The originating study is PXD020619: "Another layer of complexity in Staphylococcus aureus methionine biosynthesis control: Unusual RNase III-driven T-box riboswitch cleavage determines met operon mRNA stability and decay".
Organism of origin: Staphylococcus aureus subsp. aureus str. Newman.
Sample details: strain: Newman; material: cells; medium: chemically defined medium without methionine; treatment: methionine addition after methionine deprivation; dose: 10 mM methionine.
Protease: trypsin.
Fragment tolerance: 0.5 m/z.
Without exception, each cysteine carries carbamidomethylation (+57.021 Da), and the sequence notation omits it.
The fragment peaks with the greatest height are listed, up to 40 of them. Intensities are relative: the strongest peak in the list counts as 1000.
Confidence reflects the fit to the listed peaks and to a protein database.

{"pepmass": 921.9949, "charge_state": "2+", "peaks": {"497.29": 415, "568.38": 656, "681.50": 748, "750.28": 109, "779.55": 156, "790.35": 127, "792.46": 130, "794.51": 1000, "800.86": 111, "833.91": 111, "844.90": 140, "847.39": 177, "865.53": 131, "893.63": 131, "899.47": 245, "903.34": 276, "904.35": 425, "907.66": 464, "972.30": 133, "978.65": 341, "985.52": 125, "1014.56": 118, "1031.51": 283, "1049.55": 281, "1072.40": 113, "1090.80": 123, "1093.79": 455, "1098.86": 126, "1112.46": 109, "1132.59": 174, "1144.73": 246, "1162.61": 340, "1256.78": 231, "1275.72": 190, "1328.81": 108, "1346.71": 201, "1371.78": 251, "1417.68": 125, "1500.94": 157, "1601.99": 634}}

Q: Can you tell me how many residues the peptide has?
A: Residue count: 17.

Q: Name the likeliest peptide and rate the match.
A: LQTEDYDAIILAAAGLR(+10)
Est. probability: 0.99

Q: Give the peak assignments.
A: y5+ at 497.29, y6+ at 568.38, y7+ at 681.50, b6+ at 750.28, y15-H2O++ at 792.46, y8+ at 794.51, b7-H2O+ at 847.39, b7+ or y16++ at 865.53, y9+ at 907.66, y10+ at 978.65, b9-H2O+ at 1031.51, b9+ at 1049.55, y11+ at 1093.79, b10+ at 1162.61, y12+ at 1256.78, b11+ at 1275.72, b12-H2O+ at 1328.81, b12+ at 1346.71, y13+ at 1371.78, b13+ at 1417.68, y14+ at 1500.94, y15+ at 1601.99

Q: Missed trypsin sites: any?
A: No missed sites.

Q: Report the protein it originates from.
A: Porphobilinogen deaminase (hemC, A6QHK4), residues 157 to 173.